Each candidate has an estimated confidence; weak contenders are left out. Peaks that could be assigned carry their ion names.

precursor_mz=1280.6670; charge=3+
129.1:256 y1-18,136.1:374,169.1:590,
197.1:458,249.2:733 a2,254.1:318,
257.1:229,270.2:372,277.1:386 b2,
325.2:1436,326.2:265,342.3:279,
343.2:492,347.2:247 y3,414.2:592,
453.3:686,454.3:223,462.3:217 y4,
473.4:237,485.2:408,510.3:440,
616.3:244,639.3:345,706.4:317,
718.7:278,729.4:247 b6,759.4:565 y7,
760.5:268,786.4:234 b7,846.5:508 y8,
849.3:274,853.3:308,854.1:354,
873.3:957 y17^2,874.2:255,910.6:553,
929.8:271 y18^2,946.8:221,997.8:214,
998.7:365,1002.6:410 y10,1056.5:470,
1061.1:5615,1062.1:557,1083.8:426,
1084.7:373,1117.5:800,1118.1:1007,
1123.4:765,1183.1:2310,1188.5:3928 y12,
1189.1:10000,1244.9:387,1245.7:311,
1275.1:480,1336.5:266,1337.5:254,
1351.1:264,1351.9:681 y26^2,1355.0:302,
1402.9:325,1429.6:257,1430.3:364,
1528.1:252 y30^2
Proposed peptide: YIPVQQGPVGVN[+0.9840]VTYGGDHIPKSPFSVGVSPSLDLSK, probability 45%

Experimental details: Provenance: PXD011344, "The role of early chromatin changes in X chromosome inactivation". This sample is of Mus musculus origin. Recorded for this sample: strain: TX1072 female embryonic stem cell line or derived clone; material: embryonic stem cell nuclear extract; extract: anti-FLAG immunoprecipitation, on-bead digest. The enzyme used for digestion was trypsin. The instrument was Orbitrap Fusion, and the fragmentation method was HCD. Fragment tolerance: 0.5 m/z.